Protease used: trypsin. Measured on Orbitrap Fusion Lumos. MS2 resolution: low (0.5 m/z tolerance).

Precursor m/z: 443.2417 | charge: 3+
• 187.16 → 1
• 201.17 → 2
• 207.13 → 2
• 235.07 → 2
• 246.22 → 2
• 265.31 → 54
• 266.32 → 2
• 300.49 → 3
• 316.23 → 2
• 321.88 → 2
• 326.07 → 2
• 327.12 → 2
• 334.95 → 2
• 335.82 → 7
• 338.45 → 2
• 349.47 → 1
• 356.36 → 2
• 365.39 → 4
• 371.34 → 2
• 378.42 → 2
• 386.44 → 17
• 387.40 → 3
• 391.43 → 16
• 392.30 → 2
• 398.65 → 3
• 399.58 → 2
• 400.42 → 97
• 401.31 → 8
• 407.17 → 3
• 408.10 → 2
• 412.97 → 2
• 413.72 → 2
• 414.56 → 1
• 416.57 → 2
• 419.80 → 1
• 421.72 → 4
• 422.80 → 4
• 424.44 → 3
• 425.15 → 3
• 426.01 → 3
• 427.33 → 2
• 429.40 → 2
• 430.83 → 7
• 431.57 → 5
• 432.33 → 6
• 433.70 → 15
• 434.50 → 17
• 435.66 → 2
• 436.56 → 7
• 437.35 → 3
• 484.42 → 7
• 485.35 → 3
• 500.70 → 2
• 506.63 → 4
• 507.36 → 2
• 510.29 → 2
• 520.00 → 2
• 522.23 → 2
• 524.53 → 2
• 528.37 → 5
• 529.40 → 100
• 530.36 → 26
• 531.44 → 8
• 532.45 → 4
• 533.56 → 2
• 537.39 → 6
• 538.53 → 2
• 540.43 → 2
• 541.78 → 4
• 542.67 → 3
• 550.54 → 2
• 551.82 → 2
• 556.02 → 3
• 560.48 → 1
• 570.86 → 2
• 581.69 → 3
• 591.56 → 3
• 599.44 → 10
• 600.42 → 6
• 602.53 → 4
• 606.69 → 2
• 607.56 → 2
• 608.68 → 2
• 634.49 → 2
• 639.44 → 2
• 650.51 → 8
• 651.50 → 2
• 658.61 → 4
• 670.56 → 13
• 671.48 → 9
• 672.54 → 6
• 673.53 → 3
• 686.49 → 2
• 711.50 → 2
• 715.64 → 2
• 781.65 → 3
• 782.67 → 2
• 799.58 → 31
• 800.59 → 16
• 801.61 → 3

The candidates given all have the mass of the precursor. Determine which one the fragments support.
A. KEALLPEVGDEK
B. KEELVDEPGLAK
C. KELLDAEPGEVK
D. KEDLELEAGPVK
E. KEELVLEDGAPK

It is C, KELLDAEPGEVK.

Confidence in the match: near certain
Annotation:
246.22,y2
265.31,y5++
335.82,b6++
391.43,b7-H2O++
400.42,b7++
422.80,y8++
432.33,y4
484.42,b4
485.35,b4 isotope
529.40,y5
530.36,y5 isotope
599.44,b5
670.56,b6
799.58,b7
800.59,b7 isotope